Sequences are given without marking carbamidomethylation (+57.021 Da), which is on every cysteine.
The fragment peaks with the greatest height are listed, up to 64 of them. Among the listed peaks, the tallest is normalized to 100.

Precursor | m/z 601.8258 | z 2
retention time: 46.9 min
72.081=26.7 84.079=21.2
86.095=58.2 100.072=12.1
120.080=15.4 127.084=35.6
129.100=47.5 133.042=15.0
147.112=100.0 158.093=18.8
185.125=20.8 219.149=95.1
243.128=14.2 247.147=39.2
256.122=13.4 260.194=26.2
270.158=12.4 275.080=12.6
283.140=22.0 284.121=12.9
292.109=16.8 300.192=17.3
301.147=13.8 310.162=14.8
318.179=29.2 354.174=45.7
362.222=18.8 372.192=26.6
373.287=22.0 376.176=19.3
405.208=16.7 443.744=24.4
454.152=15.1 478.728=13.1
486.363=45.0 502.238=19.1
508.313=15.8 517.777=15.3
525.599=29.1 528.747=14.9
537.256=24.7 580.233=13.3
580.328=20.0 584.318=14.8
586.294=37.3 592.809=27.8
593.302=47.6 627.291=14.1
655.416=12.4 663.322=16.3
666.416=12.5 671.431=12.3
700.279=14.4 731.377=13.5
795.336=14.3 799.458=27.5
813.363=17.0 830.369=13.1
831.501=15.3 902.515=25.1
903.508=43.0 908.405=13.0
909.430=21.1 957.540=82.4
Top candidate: EK(+43.01)ACNALLLK
Certainty: fairly high
Alternatives: (+43.01)-EKACNALLLK, very low
Modified residues: carbamylation on K2
Chemical formula: C51H91N15O16S
Theoretical neutral mass: 1201.6489 Da
Precursor error: -9.8 ppm
Backbone bonds with an ion: 7 of 9
Protein match: phosphopyruvate hydratase (L484_001983, W9R689)
Position in protein: 318-327
Residues the ladder does not order: E1-K2, N5-A6
Ions assigned (best match): y1 = 147.11, immonium L/I = 86.10, y1-H2O = 129.10, b3-H2O = 354.17, y4 = 486.36, b3 = 372.19, y2 = 260.19, y8 = 902.52, b2-H2O = 283.14, y3 = 373.29, immonium K-NH3 = 84.08, b7-NH3 = 813.36, immonium C(cam) = 133.04, b6-NH3 = 700.28, b2 = 301.15, b7 = 830.37, b2-NH3 = 284.12, y6 = 671.43

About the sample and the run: The analysed material came from Morus alba. Sample details: material: suspension culture cells; extract: total protein, phenol extraction, tryptic digest. Protease for the digest: trypsin. Mass spectrometer: 6550 iFunnel Q-TOF LC/MS. Fragmentation method: CID.